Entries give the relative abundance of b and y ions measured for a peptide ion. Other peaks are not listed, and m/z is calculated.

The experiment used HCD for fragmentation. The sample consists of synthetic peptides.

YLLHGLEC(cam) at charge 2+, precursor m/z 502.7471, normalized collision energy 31
179.048 -> 100.0 (y1)
277.155 -> 12.0 (b2)
308.091 -> 8.0 (y2)
413.727 -> 1.0 (b7 2+)
478.197 -> 3.0 (y4)
527.298 -> 8.0 (b4)
584.319 -> 26.0 (b5)
615.255 -> 12.0 (y5)
697.403 -> 22.0 (b6)
728.340 -> 22.0 (y6)
826.446 -> 19.0 (b7)
841.424 -> 10.0 (y7)

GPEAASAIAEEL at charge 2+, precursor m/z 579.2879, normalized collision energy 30
132.102 -> 38.0 (y1)
155.081 -> 100.0 (b2)
284.124 -> 3.0 (b3)
355.161 -> 28.0 (b4)
803.415 -> 44.0 (y8)
874.452 -> 1.0 (y9)
1003.494 -> 51.0 (y10)
1026.474 -> 19.0 (b11)

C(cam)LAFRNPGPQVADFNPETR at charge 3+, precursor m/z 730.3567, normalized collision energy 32
175.119 -> 20.0 (y1)
274.122 -> 24.0 (b2)
276.167 -> 15.0 (y2)
345.159 -> 22.0 (b3)
458.727 -> 11.0 (b8 2+)
502.262 -> 18.0 (y4)
507.253 -> 11.0 (b9 2+)
571.282 -> 15.0 (b10 2+)
616.305 -> 14.0 (y5)
620.816 -> 9.0 (b11 2+)
637.312 -> 9.0 (y11 2+)
648.329 -> 9.0 (b5)
714.349 -> 12.0 (y13 2+)
762.372 -> 34.0 (b6)
763.373 -> 47.0 (y6)
849.421 -> 15.0 (y15 2+)
878.400 -> 42.0 (y7)
916.446 -> 51.0 (b8)
922.956 -> 34.0 (y16 2+)
949.437 -> 78.0 (y8)
958.474 -> 100.0 (y17 2+)
1048.506 -> 33.0 (y9)
1141.557 -> 12.0 (b10)
1176.564 -> 15.0 (y10)
1273.617 -> 14.0 (y11)

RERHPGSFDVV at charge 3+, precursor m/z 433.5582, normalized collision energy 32
118.086 -> 11.0 (y1)
290.159 -> 2.0 (b4 2+)
410.712 -> 3.0 (b7 2+)
442.252 -> 1.0 (b3)
484.246 -> 4.0 (b8 2+)
541.760 -> 100.0 (b9 2+)
591.294 -> 2.0 (b10 2+)

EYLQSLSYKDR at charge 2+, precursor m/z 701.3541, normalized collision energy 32
175.119 -> 24.0 (y1)
290.146 -> 8.0 (y2)
293.113 -> 51.0 (b2)
391.214 -> 1.0 (y6 2+)
406.197 -> 9.0 (b3)
418.241 -> 9.0 (y3)
434.730 -> 5.0 (y7 2+)
498.759 -> 9.0 (y8 2+)
534.256 -> 2.0 (b4)
555.301 -> 23.0 (y9 2+)
581.304 -> 14.0 (y4)
621.288 -> 3.0 (b5)
636.833 -> 6.0 (y10 2+)
668.336 -> 52.0 (y5)
781.420 -> 31.0 (y6)
868.452 -> 100.0 (y7)
996.511 -> 53.0 (y8)
1109.595 -> 26.0 (y9)
1227.589 -> 2.0 (b10)

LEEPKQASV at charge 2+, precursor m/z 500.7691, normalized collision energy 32
118.086 -> 20.0 (y1)
205.118 -> 28.0 (y2)
243.134 -> 100.0 (b2)
276.155 -> 2.0 (y3)
315.184 -> 5.0 (y6 2+)
372.177 -> 14.0 (b3)
398.714 -> 1.0 (b7 2+)
404.214 -> 6.0 (y4)
442.230 -> 2.0 (b8 2+)
532.309 -> 15.0 (y5)
597.324 -> 2.0 (b5)
629.362 -> 88.0 (y6)
725.383 -> 6.0 (b6)
758.404 -> 30.0 (y7)
796.420 -> 13.0 (b7)
883.452 -> 11.0 (b8)
887.447 -> 14.0 (y8)

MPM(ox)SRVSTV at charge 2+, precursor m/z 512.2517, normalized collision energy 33
118.086 -> 6.0 (y1)
219.134 -> 7.0 (y2)
229.101 -> 2.0 (b2)
403.188 -> 2.0 (b7 2+)
446.731 -> 100.0 (y8 2+)
453.712 -> 1.0 (b8 2+)
561.336 -> 3.0 (y5)
619.269 -> 2.0 (b5)
648.367 -> 24.0 (y6)
718.337 -> 1.0 (b6)
795.403 -> 27.0 (y7)
805.370 -> 4.0 (b7)
892.456 -> 30.0 (y8)
906.417 -> 2.0 (b8)

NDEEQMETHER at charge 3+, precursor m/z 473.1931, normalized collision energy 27
175.119 -> 18.6 (y1)
221.114 -> 4.3 (y3 2+)
230.077 -> 60.0 (b2)
271.638 -> 25.7 (y4 2+)
304.162 -> 21.4 (y2)
336.159 -> 25.7 (y5 2+)
359.120 -> 14.3 (b3)
401.679 -> 95.7 (y6 2+)
441.220 -> 38.6 (y3)
465.709 -> 55.7 (y7 2+)
488.162 -> 2.9 (b4)
530.230 -> 87.2 (y8 2+)
542.268 -> 71.4 (y4)
594.751 -> 87.2 (y9 2+)
616.221 -> 2.9 (b5)
652.265 -> 100.0 (y10 2+)
671.311 -> 64.3 (y5)
802.351 -> 61.4 (y6)
930.410 -> 18.6 (y7)
1059.452 -> 1.4 (y8)

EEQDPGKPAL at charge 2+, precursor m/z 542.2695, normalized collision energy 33
132.102 -> 6.0 (y1)
203.139 -> 4.0 (y2)
259.092 -> 9.0 (b2)
291.684 -> 21.0 (y6 2+)
300.192 -> 46.0 (y3)
387.151 -> 2.0 (b3)
428.287 -> 7.0 (y4)
485.308 -> 11.0 (y5)
502.178 -> 2.0 (b4)
582.361 -> 100.0 (y6)
697.388 -> 12.0 (y7)
825.446 -> 3.0 (y8)

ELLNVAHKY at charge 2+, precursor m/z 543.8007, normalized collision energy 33
182.081 -> 28.0 (y1)
243.134 -> 68.0 (b2)
310.176 -> 100.0 (y2)
356.218 -> 6.0 (b3)
366.195 -> 9.0 (y6 2+)
422.737 -> 31.0 (y7 2+)
447.235 -> 56.0 (y3)
470.261 -> 5.0 (b4)
479.279 -> 10.0 (y8 2+)
518.272 -> 59.0 (y4)
569.329 -> 5.0 (b5)
617.341 -> 39.0 (y5)
731.383 -> 85.0 (y6)
844.468 -> 84.0 (y7)
957.552 -> 3.0 (y8)

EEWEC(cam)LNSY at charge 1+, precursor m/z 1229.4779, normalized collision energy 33
182.081 -> 6.0 (y1)
259.092 -> 100.0 (b2)
269.113 -> 18.0 (y2)
383.156 -> 16.0 (y3)
445.172 -> 96.0 (b3)
574.214 -> 74.0 (b4)
656.271 -> 6.0 (y5)
734.245 -> 30.0 (b5)
847.329 -> 14.0 (b6)
961.372 -> 2.0 (b7)

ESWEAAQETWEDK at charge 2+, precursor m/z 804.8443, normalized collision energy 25
147.113 -> 7.0 (y1)
217.082 -> 6.0 (b2)
262.140 -> 19.0 (y2)
391.182 -> 18.0 (y3)
403.161 -> 13.0 (b3)
532.204 -> 13.0 (b4)
577.262 -> 21.0 (y4)
603.241 -> 11.0 (b5)
603.767 -> 3.0 (y10 2+)
674.278 -> 10.0 (b6)
678.309 -> 26.0 (y5)
696.807 -> 28.0 (y11 2+)
740.323 -> 3.0 (y12 2+)
802.337 -> 4.0 (b7)
807.352 -> 34.0 (y6)
931.379 -> 5.0 (b8)
935.411 -> 50.0 (y7)
1006.448 -> 91.0 (y8)
1032.427 -> 3.0 (b9)
1077.485 -> 100.0 (y9)
1206.527 -> 42.0 (y10)
1347.549 -> 2.0 (b11)
1392.607 -> 9.0 (y11)